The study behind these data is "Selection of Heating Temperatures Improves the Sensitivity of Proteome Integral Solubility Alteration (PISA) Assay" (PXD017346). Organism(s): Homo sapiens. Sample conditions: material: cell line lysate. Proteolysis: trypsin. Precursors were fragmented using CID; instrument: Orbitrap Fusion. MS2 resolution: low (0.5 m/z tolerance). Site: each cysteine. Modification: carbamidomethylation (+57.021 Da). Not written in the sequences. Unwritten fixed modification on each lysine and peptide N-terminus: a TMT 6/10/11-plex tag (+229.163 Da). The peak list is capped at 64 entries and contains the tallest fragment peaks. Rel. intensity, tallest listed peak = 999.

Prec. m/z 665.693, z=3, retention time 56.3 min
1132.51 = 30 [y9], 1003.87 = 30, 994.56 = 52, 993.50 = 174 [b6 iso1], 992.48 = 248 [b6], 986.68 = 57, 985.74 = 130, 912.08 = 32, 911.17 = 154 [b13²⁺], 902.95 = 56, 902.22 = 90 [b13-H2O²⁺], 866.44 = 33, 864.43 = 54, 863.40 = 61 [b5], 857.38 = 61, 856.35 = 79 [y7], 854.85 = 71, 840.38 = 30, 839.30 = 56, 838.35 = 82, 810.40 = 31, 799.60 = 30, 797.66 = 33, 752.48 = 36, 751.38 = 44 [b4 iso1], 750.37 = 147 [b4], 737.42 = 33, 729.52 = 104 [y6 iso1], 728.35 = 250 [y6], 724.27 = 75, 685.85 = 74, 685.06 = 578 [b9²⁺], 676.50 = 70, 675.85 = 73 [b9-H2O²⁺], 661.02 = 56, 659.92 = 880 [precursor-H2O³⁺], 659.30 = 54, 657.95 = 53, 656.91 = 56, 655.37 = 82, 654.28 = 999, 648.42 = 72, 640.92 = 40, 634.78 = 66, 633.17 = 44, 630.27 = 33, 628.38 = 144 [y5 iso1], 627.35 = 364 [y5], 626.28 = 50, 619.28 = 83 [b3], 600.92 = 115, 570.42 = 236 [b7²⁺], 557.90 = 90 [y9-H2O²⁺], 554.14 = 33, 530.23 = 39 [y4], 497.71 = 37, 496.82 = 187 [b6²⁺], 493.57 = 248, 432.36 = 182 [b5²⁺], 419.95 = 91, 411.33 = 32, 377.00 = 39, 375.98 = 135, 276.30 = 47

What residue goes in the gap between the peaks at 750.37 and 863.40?
Observed difference: 113.03. Matching residue: leucine or isoleucine (L/I). Residue mass: 113.08.

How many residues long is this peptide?
The peptide has 14 residues.

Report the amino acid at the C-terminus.
It is arginine (R).

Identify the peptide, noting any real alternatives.
FQNMLEFQTPELLR 99%

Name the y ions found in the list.
y4, y5, y6, y7 and y9.

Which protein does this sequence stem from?
3'-5' RNA helicase YTHDC2 (YTHDC2, Q9H6S0), residues 757 to 770.

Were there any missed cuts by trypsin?
No site was missed.